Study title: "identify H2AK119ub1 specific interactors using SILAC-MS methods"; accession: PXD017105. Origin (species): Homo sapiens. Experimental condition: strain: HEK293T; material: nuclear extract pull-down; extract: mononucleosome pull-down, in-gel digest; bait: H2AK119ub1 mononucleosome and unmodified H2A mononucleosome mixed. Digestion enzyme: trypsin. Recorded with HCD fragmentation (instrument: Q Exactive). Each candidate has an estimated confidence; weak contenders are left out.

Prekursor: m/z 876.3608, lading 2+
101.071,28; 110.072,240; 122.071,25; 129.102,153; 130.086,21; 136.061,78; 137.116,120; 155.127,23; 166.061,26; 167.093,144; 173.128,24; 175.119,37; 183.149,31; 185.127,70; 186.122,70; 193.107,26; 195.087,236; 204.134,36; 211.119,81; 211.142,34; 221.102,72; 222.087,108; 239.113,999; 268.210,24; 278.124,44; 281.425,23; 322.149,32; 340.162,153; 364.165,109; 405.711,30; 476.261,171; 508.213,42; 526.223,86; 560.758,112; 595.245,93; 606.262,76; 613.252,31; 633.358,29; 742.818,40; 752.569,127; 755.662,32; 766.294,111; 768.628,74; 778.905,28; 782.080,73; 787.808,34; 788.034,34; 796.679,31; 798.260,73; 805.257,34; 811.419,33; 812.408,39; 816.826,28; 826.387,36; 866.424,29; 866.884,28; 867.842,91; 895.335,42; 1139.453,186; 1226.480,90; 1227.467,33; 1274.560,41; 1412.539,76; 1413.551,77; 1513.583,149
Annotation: b2 239.113; H immonium 110.072; y9 1139.453; b3 340.162; y1-H2O 129.102; y13 1513.583; y6 766.294; y3 364.165; b6-H2O 595.245; precursor-NH3++ 867.842; y10 1226.480; b5 526.223; a2 211.119; y12 M+1 1413.551; y5 606.262; y12 1412.539; b2-H2O 221.102; y2-H2O 186.122; y7 895.335; b5-H2O 508.213; y2 204.134; b3-H2O 322.149; b6 613.252; y14-H2O++ 816.826; Q immonium 101.071; y1-NH3 130.086
Best hit: THTGESPFEC[Carbamidomethyl]NQC[Carbamidomethyl]GK - almost certain, 99%
Mods: carbamidomethylation on C10 and carbamidomethylation on C13; Elemental formula: C70H106N22O27S2; Calculated mass: 1750.7039 Da; Error: +1.8 ppm; Cleavages seen: 9 of 14; Observed mass: 1750.707 Da